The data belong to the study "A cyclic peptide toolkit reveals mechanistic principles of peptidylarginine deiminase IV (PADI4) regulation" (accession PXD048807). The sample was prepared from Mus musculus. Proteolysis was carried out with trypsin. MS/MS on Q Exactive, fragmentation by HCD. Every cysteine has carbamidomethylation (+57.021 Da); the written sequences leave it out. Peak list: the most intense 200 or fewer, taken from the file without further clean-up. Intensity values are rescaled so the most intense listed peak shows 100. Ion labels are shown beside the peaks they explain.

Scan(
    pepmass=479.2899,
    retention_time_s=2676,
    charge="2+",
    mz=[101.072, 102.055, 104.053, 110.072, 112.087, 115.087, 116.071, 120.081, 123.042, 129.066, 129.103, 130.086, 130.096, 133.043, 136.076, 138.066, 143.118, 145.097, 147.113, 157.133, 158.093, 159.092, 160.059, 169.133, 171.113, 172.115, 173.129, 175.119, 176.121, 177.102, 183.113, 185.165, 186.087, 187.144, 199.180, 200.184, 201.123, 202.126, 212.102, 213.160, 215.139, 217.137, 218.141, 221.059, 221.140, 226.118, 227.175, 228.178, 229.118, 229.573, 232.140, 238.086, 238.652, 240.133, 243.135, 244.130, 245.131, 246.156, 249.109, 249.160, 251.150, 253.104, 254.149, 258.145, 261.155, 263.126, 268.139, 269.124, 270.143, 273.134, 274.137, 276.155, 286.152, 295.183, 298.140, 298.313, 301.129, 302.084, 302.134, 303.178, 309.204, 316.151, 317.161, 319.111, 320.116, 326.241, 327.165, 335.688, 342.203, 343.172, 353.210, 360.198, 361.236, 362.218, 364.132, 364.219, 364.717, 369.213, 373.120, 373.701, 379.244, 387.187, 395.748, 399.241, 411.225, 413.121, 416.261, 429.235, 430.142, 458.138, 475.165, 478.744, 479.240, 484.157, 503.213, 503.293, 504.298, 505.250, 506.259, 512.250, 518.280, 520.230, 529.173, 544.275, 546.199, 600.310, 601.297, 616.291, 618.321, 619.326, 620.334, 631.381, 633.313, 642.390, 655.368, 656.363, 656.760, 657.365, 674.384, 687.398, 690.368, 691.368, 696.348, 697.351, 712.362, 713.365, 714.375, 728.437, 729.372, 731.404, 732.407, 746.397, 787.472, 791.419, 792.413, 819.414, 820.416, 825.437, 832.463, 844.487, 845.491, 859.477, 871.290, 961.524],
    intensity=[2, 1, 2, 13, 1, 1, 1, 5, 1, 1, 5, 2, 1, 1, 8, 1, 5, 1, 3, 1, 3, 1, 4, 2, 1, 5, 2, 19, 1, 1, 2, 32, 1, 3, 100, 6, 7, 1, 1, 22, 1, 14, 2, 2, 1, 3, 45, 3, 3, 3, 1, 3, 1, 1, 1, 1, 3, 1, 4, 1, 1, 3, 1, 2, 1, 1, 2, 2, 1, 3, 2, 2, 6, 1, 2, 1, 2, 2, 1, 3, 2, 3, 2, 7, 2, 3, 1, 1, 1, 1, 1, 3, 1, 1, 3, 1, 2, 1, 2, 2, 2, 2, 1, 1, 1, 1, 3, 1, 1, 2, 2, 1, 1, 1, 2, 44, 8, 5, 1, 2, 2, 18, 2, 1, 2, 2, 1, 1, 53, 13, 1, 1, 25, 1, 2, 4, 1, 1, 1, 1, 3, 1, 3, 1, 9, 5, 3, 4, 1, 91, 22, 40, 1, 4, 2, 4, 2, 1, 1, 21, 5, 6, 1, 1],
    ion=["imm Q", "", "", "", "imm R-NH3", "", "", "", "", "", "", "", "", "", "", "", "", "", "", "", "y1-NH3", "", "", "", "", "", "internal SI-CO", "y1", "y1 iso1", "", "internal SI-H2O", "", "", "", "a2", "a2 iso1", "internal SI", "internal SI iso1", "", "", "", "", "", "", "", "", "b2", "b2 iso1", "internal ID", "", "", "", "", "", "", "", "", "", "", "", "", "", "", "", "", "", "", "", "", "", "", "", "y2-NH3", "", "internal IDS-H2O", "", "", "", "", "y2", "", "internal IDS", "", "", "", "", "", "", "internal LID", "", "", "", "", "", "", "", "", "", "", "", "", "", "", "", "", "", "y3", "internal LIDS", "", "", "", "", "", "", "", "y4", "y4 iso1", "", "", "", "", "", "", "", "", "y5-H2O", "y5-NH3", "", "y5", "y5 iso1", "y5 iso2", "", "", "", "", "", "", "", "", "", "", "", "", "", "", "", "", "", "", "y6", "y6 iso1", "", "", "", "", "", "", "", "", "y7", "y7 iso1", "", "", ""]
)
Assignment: ILIDSIQR
Probability correct: 0.99
Precursor mass error: -0.2 ppm
Matched intensity: 53%
Source protein: Endoplasmic reticulum metallopeptidase 1 (Ermp1, Q3UVK0)
Protein positions: 357-364
Organism: Mus musculus
Precursor neutral mass: 956.565 Da